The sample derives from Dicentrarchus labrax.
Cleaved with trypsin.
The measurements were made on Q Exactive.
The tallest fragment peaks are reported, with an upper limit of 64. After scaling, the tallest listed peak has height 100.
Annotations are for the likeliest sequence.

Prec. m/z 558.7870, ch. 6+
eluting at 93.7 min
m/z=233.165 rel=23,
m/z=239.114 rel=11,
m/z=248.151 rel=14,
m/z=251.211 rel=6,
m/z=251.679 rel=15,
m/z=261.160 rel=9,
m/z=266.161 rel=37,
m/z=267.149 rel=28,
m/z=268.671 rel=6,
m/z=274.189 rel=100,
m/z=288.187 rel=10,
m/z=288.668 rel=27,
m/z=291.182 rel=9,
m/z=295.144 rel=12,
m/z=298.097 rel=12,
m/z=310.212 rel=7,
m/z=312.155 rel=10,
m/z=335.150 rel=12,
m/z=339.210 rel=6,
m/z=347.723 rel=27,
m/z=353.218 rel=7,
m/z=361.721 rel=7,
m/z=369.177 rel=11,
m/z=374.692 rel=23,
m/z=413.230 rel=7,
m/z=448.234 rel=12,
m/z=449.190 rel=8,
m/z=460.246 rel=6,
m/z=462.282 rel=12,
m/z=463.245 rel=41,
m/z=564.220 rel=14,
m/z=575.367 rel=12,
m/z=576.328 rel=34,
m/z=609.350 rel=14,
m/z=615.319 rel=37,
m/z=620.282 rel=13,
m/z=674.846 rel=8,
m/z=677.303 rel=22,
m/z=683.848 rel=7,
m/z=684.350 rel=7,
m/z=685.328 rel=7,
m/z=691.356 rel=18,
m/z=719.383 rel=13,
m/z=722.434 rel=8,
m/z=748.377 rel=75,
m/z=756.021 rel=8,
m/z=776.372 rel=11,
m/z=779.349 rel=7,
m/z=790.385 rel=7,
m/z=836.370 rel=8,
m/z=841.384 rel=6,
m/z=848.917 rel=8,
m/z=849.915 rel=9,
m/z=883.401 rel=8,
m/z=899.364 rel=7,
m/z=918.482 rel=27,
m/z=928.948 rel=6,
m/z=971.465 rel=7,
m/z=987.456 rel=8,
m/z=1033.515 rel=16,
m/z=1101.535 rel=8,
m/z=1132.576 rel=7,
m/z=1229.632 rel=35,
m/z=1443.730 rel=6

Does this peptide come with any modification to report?
Yes. Reportable: carbamidomethylation on C18 and carbamidomethylation on C28.

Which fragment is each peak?
463.245 y3 +C[+57.0215]RK; 576.328 y4 +I; 288.668 y4 2+; 691.356 y5 +D; 748.377 y6 +G; 374.692 y6 2+; 918.482 y8 +GI; 1033.515 y9 +D; 1132.576 y10 +V; 1229.632 y11 +P; 615.319 y11 2+; 683.848 y12 2+ +H; 848.917 y15 2+ +GLC[+57.0215]; 971.465 y18 2+ +SSA; 266.161 b2 +HK; 462.282 b4 +PV; 575.367 b5 +L; 288.187 b5 2+; 722.434 b6 +F; 361.721 b6 2+; 674.846 y12-H2O 2+; 248.151 b2-H2O; 233.165 int(LF-CO); 239.114 int(TH); 261.160 int(LF); 267.149 int(FF-CO); 295.144 int(FF); 298.097 int(C[+57.0215]H); 310.212 int(PVL); 312.155 int(PVD); 369.177 int(PVDG); 684.350 y12 2+ iso1

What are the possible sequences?
HKPVLFFLTHGESSAGLC[+57.0215]HPVDGIGDIC[+57.0215]RK - high, 99%

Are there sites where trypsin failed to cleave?
n = 1; after R29.

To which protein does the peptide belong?
Alanine--glyoxylate aminotransferase (A0A8C4EA06), residues 183 to 212 (not unique: other genes encoding it, 7).